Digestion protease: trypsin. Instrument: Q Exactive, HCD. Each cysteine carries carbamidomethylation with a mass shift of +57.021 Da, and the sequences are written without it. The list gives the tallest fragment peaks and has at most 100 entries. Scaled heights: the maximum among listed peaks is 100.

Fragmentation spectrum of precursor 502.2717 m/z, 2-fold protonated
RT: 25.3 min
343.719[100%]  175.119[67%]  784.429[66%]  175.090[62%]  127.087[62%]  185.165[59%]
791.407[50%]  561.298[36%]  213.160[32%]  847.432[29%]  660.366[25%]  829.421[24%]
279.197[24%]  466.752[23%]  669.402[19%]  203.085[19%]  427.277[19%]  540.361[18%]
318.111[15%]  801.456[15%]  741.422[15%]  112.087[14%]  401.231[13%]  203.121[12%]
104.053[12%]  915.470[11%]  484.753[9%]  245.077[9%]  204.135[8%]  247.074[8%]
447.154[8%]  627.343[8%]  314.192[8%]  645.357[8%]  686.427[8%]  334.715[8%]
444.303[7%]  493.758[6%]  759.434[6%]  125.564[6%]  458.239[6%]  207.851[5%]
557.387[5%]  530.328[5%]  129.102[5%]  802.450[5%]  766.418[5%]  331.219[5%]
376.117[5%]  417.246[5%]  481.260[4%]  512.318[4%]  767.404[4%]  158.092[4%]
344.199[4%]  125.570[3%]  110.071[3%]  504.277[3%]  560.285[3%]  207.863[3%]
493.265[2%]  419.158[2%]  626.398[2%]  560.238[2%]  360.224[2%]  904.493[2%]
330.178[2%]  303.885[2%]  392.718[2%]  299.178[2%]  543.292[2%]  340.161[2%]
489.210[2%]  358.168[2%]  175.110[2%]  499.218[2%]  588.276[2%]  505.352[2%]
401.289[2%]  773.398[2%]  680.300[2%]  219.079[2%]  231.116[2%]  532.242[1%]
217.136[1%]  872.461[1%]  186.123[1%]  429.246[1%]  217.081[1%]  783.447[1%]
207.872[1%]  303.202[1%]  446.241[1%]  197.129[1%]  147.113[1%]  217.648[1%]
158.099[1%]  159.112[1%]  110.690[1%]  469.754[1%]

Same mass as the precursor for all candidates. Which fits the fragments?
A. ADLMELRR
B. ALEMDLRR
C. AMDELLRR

It's C: AMDELLRR.

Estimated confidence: very high
Annotation: y5++ (343.719) | y1 (175.119) | y6-NH3 (784.429) | a2 (175.090) | b7 (829.421) | y4++ (279.197) | y7++ (466.752) | y5-NH3 (669.402) | b2 (203.085) | y3-NH3 (427.277) | y4-NH3 (540.361) | b3 (318.111) | y6 (801.456) | imm(R-NH3) (112.087) | y6++ (401.231) | imm(M) (104.053) | y7-NH3 (915.470) | int(DE) (245.077) | int(MD) (247.074) | b4 (447.154) | y2-NH3 (314.192) | y5 (686.427) | y5-H2O++ (334.715) | y3 (444.303) | precursor-NH3++ (493.758) | y7-NH3++ (458.239) | y4 (557.387) | y2 (331.219) | int(MDE) (376.117) | int(ELLR) (512.318) | y1-NH3 (158.092) | precursor-H2O++ (493.265) | a4 (419.158) | b5 (560.238) | y6-NH3++ (392.718) | int(MD-CO) (219.079) | a5 (532.242) | int(DE-CO) (217.081) | y6-H2O (783.447)